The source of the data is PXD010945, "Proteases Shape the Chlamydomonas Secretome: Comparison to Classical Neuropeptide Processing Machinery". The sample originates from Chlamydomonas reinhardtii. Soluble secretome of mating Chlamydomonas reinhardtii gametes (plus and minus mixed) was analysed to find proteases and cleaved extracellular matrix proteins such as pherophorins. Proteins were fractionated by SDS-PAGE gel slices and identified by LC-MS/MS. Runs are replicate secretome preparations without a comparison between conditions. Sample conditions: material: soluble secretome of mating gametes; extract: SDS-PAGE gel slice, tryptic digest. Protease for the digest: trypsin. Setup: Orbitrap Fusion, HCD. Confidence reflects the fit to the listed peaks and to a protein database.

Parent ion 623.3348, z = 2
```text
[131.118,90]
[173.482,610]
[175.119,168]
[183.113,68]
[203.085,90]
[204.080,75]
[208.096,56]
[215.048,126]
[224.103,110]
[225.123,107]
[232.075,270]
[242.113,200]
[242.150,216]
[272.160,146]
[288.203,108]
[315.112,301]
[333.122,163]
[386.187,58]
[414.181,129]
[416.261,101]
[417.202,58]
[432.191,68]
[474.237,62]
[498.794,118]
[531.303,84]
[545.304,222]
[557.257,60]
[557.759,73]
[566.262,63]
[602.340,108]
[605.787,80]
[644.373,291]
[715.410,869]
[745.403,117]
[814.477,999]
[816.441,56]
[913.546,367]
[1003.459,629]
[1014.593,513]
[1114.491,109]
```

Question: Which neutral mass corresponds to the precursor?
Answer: Neutral mass = 2 × (m/z − 1.00728) = 1244.655 Da.

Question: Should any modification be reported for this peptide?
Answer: Yes. Modification entry: carbamidomethylation on C2.

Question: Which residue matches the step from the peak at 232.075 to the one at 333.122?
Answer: The gap is 101.047, which matches threonine (T), residue mass 101.048.

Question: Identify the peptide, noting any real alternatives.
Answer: AC[Carbamidomethyl]TVVAVEQLR (high, 99%)

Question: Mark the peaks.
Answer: y1 at 175.119; y2 at 288.203; y3 at 416.261; y4 at 545.304; y5 at 644.373; y6 at 715.410; y7 at 814.477; y8 at 913.546; y9 at 1014.593; b2 at 232.075; b3 at 333.122; b4 at 432.191; y9-H2O(2+) at 498.794; b3-H2O at 315.112; b4-H2O at 414.181; a2 at 204.080; int(QL) at 242.150